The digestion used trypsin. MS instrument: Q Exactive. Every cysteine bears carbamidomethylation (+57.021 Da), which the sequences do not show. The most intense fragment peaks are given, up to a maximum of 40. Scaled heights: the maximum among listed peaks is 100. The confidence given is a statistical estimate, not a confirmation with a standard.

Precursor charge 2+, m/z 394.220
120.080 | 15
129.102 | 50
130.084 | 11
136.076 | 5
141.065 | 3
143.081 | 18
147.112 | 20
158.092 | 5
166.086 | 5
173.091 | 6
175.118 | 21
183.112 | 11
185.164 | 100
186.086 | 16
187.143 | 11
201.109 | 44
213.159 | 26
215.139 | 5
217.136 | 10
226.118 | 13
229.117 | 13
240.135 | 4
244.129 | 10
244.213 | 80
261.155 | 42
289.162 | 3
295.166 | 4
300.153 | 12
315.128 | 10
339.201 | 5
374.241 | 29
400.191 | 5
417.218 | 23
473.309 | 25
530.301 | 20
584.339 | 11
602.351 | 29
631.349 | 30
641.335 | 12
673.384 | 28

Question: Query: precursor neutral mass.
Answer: First m/z − 1.00728, then × 2: 786.425 Da.

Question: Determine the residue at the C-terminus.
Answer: That is lysine (K).

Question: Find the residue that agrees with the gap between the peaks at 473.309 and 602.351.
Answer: They sit 129.042 apart, and that matches glutamate (E) (residue mass 129.043).

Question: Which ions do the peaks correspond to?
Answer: {"147.112": "y1 +K", "261.155": "y2 +N", "374.241": "y3 +L", "473.309": "y4 +V", "602.351": "y5 +E", "673.384": "y6 +A", "186.086": "b2 +(+43.01)-AA", "315.128": "b3 +E", "129.102": "y1-H2O", "130.084": "y1-NH3", "244.129": "y2-NH3", "584.339": "y5-H2O", "158.092": "a2", "300.153": "internal AEV"}

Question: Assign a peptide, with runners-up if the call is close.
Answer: (+43.01)-AAEVLNK
Reliability: 0.85
Other candidates: none

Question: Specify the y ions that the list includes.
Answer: y1, y2, y3, y4, y5 and y6.

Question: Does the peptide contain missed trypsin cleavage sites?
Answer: Missed cleavages: none.

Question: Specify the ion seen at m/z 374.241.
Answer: m/z: 374.241 | Ion: y3 | Description: the last 3 residues (LNK), charge 1+

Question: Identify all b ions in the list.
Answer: b2 and b3.